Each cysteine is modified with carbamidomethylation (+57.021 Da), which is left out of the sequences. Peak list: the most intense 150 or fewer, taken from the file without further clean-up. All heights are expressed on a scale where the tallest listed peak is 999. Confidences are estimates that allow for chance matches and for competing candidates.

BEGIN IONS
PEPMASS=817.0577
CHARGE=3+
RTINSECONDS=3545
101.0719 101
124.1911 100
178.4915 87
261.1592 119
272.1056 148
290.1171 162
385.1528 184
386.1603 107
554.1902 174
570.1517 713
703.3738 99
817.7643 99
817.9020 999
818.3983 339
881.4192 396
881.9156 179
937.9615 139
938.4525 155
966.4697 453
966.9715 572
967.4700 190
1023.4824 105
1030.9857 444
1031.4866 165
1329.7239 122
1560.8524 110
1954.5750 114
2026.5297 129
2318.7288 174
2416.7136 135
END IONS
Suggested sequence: MSAVEGICTSGSSAASLHTSRPSR
Match confidence: 90%
Modifications: only the fixed ones; Elemental formula: C97H165N33O37S2; Theoretical neutral mass: 2448.1486 Da; Matched intensity: 41%; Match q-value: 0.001; Source protein: Complement C5 (C5, P06684); Location: 863-886
Labelled peaks:
272.11  b3-H2O
290.12  b3
881.42  y17^2
881.92  y17^2 iso1
937.96  y18^2
966.47  y19^2
966.97  y19^2 iso1
967.47  y19^2 iso2
1030.99  y20^2
1031.49  y20^2 iso1

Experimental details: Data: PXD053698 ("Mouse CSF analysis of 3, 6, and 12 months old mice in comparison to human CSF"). The study's record names Homo sapiens and Mus musculus. Sample conditions: material: cerebrospinal fluid. The proteins had been digested by trypsin. MS/MS on Q Exactive, fragmentation by HCD.